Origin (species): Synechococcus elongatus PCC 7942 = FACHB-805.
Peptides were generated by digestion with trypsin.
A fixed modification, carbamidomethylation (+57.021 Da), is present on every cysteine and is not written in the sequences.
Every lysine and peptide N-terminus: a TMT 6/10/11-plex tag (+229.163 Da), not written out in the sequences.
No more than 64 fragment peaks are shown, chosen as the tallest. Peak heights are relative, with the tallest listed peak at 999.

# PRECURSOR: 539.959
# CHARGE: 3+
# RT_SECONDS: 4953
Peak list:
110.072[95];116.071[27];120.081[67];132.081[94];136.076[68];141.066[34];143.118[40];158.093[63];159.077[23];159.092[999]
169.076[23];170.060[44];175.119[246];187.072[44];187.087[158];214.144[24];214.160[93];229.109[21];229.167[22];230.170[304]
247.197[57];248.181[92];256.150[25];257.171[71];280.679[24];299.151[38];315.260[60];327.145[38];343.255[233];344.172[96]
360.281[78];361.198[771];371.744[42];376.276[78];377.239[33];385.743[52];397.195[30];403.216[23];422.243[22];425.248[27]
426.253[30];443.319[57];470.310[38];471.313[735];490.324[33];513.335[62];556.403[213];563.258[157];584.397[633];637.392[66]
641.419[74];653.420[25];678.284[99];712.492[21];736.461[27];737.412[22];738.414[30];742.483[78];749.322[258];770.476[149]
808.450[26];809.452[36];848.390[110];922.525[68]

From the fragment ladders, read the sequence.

For precursor m/z 539.959 and charge 3+: neutral mass 1616.855 Da.

y series, read from the C-terminus, starting from water plus a proton (19.018):
y1 175.119: +156.101 = R
y2 361.198: +186.079 = W
y4 563.258: +202.060 = tentatively A + M, or D + S, order unknown
y5 678.284: +115.026 = D
y6 749.322: +71.038 = A
y7 848.390: +99.068 = V
MH+ exceeds the last y ion by 769.47, corresponding to a stretch that the mass alone does not identify

The b series is read from the N-terminus and starts from a proton (1.007):
b1 343.255: +342.248 = L/I with the terminal +229.16
b2 471.313: +128.058 = Q
b3 584.397: +113.084 = L/I
b4 770.476: +186.079 = W

That gives LQLWVAD(202.060 Da)WR; these steps do not settle the rest. Mass does not tell L from I, so L stands for either.

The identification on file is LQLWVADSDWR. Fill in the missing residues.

202.060 = SD (calculated 202.059)
Peptide mass: 1616.851 Da (calculated).

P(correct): 0.99
Matched peaks:
- 159.092: W immonium
- 361.198: y2
- 471.313: b2
- 584.397: b3
- 230.170: cleaved tag
- 749.322: y6
- 175.119: y1
- 343.255: b1
- 556.403: a3
- 563.258: y4
- 770.476: b4
- 848.390: y7
- 678.284: y5
- 344.172: y2-NH3
- 742.483: a4
- 158.093: y1-NH3
- 315.260: a1
- 443.319: a2
- 187.072: int. AD
- 159.077: int. AD-CO